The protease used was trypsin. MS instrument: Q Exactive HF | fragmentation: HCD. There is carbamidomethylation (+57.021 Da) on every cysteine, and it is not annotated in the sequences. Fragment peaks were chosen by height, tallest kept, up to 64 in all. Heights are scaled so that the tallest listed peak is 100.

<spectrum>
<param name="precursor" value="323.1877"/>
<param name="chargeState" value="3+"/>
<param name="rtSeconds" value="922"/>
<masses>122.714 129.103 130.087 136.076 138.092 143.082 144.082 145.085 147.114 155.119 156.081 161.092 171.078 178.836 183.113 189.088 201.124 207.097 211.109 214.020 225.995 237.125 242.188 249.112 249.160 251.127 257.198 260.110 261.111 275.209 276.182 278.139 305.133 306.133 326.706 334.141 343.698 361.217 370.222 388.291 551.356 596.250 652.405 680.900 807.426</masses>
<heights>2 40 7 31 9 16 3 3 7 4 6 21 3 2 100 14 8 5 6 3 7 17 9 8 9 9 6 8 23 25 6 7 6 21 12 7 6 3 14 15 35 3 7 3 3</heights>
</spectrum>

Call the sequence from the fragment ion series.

Charge 3+ and m/z 323.1877 put the neutral mass of the precursor at 966.541 Da.

The y series is read from the C-terminus and starts from water plus a proton (19.018):
y1 147.114: +128.096 = K
y2 275.209: +128.095 = K
y3 388.291: +113.082 = L/I
y4 551.356: +163.065 = Y
y5 652.405: +101.049 = T
Beyond the last y ion, up to the whole peptide (MH+): 315.14 = an unread stretch

What the steps support is (315.14 Da)TYLKK; they leave the rest open. I and L are not distinguished.

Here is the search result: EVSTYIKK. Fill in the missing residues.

315.14: EVS, 315.143 by calculation
Total: 966.539 Da calculated, 966.541 Da from the precursor.

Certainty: 99%
Peak annotations: 129.103 is y1-H2O | 130.087 is y1-NH3 | 136.076 is Imm-Y | 147.114 is y1 | 201.124 is a2 | 211.109 is b2-H2O | 257.198 is y2-H2O | 275.209 is y2 | 276.182 is y4++ | 326.706 is y5++ | 361.217 is y6-H2O++ | 370.222 is y6++ | 388.291 is y3 | 551.356 is y4 | 652.405 is y5